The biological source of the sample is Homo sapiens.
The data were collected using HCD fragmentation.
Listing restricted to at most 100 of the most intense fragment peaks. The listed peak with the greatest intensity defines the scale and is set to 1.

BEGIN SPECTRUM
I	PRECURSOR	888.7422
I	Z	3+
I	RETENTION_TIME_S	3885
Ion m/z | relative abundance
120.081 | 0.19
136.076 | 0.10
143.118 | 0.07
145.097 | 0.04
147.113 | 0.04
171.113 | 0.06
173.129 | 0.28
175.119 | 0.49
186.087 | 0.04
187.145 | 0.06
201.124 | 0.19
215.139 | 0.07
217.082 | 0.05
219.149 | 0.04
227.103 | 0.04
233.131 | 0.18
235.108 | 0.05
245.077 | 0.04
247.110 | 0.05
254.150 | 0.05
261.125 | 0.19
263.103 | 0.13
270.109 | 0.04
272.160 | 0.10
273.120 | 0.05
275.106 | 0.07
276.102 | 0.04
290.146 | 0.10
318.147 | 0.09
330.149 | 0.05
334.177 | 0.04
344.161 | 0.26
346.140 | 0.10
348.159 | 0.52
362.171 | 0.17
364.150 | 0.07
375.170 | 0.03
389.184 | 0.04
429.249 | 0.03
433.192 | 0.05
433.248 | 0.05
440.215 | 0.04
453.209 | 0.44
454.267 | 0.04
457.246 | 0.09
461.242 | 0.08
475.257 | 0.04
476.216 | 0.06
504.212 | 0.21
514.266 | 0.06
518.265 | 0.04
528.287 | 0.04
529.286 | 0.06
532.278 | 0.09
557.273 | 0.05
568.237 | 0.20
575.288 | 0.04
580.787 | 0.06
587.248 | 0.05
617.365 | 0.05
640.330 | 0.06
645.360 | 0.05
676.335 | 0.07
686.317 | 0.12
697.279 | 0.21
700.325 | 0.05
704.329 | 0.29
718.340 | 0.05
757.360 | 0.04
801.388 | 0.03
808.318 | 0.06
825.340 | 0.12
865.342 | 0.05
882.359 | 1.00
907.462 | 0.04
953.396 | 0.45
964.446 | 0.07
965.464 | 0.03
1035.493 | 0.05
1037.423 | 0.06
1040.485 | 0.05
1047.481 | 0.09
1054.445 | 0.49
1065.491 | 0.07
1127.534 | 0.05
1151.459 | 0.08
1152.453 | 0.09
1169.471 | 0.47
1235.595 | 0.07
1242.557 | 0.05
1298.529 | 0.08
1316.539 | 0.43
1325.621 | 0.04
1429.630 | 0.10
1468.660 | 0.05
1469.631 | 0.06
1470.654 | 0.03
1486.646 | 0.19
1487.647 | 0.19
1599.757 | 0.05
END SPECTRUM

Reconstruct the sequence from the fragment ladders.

Precursor m/z 888.7422, charge 3+, neutral mass 2663.205 Da.

From a start of water plus a proton (19.018), the y ions read from the C-terminal end:
y1 175.119: +156.101 = R
y2 290.146: +115.027 = D
y3 453.209: +163.063 = Y
y4 568.237: +115.028 = D
y5 697.279: +129.042 = E
y6 825.340: +128.061 = Q
y7 882.359: +57.019 = G
y8 953.396: +71.037 = A
y9 1054.445: +101.049 = T
y10 1169.471: +115.026 = D
y11 1316.539: +147.068 = F
y12 1429.630: +113.091 = L/I
y13 1486.646: +57.016 = G
What is left from the last y ion to MH+: 1177.57 = a gap (residues unknown)

b ladder from the N-terminus, baseline proton = 1.007:
b2 201.124: +200.117 = a gap that fits L/I + S, or T + V (order open)
b3 348.159: +147.035 = M(+15.99)
b4 461.242: +113.083 = L/I
b5 518.265: +57.023 = G
b6 575.288: +57.023 = G
b7 704.329: +129.041 = E
b8 801.388: +97.059 = P
b9 964.446: +163.058 = Y
b10 1065.491: +101.045 = T
b12 1235.595: +170.104 = a gap that fits A + V, or G + L/I (order open)

Given the precursor mass, the b ion at 1065.491 and the y ion at 1486.646 break bonds that are 113.08 apart: L/I

Putting the steps together: <200.117>M[Oxidation]LGGEPYTLGLFDTAGQEDYDR. This is not a full sequence. Read L as L or I.

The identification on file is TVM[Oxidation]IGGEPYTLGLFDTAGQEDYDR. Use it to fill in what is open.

200.117: TV, 200.116 by calculation
Total: 2663.206 Da calculated, 2663.205 Da from the precursor.

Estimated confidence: confident
What each peak is: 120.081 F immonium, 136.076 Y immonium, 143.118 int(IG-CO), 171.113 int(IG), 173.129 a2, 175.119 y1, 186.087 int(GQ), 187.145 int(TL-CO), 201.124 b2, 215.139 int(TL), 217.082 int(DT), 227.103 int(EP), 233.131 int(M[Oxidation]I-CO), 235.108 int(FD-CO), 245.077 int(ED), 247.110 int(VM[Oxidation]), 254.150 int(TLG-H2O), 261.125 int(M[Oxidation]I), 263.103 int(FD), 272.160 int(TLG), 273.120 y2-NH3, 290.146 y2, 318.147 int(M[Oxidation]IG), 330.149 b3-H2O, 344.161 int(PYT-H2O), 346.140 int(FDT-H2O), 348.159 b3, 362.171 int(PYT), 364.150 int(FDT), 375.170 int(M[Oxidation]IGG), 433.248 a4, 453.209 y3, 454.267 b5-CH4SO, 461.242 b4, 475.257 int(PYTL), 518.265 b5, 532.278 int(PYTLG), 557.273 b6-H2O, 568.237 y4, 575.288 b6, 640.330 b7-CH4SO, 645.360 int(PYTLGL), 676.335 a7, 686.317 b7-H2O, 697.279 y5, 704.329 b7, 801.388 b8, 808.318 y6-NH3, 825.340 y6, 882.359 y7, 953.396 y8, 964.446 b9, 1037.423 y9-NH3, 1047.481 b10-H2O, 1054.445 y9, 1065.491 b10, 1151.459 y10-H2O, 1152.453 y10-NH3, 1169.471 y10, 1235.595 b12, 1298.529 y11-H2O, 1316.539 y11, 1429.630 y12, 1469.631 y13-NH3, 1486.646 y13, 1487.647 y13 isotope